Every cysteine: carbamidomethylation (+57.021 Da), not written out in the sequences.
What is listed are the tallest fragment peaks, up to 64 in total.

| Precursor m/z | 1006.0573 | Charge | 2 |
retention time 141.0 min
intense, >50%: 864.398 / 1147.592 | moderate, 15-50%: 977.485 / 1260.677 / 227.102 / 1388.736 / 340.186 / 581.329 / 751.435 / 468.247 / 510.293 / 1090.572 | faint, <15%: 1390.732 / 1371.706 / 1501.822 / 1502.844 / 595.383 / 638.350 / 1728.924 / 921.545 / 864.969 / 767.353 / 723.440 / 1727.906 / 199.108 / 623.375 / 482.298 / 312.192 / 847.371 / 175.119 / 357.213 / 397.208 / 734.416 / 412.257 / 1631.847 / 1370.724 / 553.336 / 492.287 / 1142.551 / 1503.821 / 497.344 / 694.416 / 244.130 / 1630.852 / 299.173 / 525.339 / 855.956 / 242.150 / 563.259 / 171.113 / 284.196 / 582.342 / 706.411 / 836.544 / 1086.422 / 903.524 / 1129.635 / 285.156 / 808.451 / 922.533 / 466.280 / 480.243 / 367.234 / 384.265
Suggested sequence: no confident match

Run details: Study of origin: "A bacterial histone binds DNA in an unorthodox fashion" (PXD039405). Experimental condition: organism: Bdellovibrio bacteriovorus; material: cells; extract: whole cell extract; method: Q Exactive, HCD, 120 min gradient. The protease here was trypsin. Spectra were acquired by HCD fragmentation.